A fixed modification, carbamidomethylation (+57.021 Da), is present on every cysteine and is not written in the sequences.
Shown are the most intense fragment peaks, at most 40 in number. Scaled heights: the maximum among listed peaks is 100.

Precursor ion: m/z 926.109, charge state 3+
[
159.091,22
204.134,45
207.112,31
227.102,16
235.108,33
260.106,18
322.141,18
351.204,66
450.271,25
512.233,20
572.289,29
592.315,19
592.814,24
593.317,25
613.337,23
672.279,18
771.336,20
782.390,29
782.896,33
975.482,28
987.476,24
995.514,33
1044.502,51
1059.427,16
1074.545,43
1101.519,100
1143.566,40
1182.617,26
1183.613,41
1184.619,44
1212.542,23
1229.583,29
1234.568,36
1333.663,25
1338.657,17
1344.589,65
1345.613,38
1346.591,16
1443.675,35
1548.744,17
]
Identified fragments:
mz,ion
204.134,y2
351.204,y3
450.271,y4
613.337,y5
987.476,y9
1044.502,y10
1101.519,y11
1229.583,y12
1344.589,y13
1443.675,y14
235.108,b2
322.141,b3
975.482,b9
1074.545,b10
1234.568,b11
1333.663,b12
1212.542,y12-NH3
207.112,a2
227.102,int PE
260.106,int VC
512.233,int PEGEV
Candidates: {"AYSLKPEGEVCVVDQGGGSTEYVFGK": "very high, 99%"}
Formula: C122H186N30O42S | Monoisotopic mass: 2775.3062 Da | Share of listed intensity explained: 60% | From protein: Exopolyphosphatase (ppx, O67040) | Location: 128-153 | Organism: Aquifex aeolicus | Measured neutral mass: 2775.305 Da | Termini: one end was not made by the enzyme | Order not fixed by the main ion series: A1-Y2, L4-E9, G18-E21, G25-K26

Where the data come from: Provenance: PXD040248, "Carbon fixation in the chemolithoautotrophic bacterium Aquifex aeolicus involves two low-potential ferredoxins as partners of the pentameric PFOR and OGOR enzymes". The biological source of the sample is Aquifex aeolicus. The sample: strain: VF5; material: cells; medium: SME mineral medium with thiosulfate under H2/CO2; time: late exponential phase; extract: total protein extract (5% SDS), S-Trap digestion. Proteolysis was carried out with trypsin. Acquisition details: instrument Q Exactive, fragmentation HCD.